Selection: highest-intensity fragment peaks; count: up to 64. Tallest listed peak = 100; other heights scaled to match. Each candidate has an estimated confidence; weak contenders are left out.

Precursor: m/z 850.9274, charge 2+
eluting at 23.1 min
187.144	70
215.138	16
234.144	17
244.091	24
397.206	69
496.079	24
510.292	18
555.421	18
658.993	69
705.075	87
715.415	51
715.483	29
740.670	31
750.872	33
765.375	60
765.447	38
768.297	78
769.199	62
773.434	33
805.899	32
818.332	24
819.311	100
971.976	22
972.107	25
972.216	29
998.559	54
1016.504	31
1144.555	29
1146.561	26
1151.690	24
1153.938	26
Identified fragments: {"234.144": "y2 +SK", "397.206": "y3 +Y", "510.292": "y4 +I", "1016.504": "y8", "1144.555": "y9 +Q", "215.138": "b2 +TI", "187.144": "a2"}
First choice: TIDQVQNTYQIYSK (confidence 90%)
Monoisotopic mass: 1699.8417 Da | Precursor error: -0.9 ppm | Intensity explained: 20% | Bonds covered: 6 of 13 | Source protein: Uncharacterized protein (SS50377_14232, V6LLZ1) | Position in protein: 620-633 | Observed mass: 1699.840 Da | Residues the ladder does not order: T1-I2, D3-V5, N7-Q10, S13-K14

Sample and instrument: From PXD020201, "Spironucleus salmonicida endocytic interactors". Organism: Spironucleus salmonicida. Peptides were produced with trypsin as the protease. Instrument for these spectra: Orbitrap Fusion Lumos.